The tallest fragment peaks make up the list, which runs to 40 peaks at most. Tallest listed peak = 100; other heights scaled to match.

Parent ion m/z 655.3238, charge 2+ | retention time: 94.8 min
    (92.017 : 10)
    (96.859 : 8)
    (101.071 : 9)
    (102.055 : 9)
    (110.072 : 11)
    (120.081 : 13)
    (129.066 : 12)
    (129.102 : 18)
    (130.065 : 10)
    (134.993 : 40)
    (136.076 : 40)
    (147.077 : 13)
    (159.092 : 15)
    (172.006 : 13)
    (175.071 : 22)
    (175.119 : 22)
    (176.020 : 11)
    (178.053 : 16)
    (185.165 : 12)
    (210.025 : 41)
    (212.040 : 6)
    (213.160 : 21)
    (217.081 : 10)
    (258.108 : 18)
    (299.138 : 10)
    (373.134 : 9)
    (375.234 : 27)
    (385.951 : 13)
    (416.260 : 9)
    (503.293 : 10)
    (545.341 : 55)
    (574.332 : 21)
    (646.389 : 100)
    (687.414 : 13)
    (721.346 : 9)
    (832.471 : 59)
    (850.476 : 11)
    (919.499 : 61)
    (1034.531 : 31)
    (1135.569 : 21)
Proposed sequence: SSTDSWTGLSLR
How sure: confident, 99%
Alternative assignments: none found
Theoretical neutral mass: 1308.6310 Da | Share of listed intensity explained: 54% | Backbone bonds with an ion: 8 of 11 | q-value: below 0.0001 | Protein match: Probable binding protein component of ABC iron transporter PA5217 (PA5217, Q9HTX3) | Organism: Pseudomonas aeruginosa | Precursor neutral mass: 1308.633 Da | Order taken from the database: G8-L9, S10-L11
Explained peaks:
175.119  y1+
375.234  y3+
545.341  y5+
646.389  y6+
832.471  y7+
919.499  y8+
1034.531  y9+
1135.569  y10+
175.071  b2+
258.108  b3-H2O+
373.134  b4-H2O+
147.077  a2+
217.081  int TD
159.092  imm. W

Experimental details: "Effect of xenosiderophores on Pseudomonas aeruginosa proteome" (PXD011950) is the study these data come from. Organism(s): Pseudomonas aeruginosa PAO1. Recorded for this sample: strain: PAO1; material: cell lysate; medium: iron-starvation medium. The digesting enzyme was trypsin. Data were collected on Q Exactive.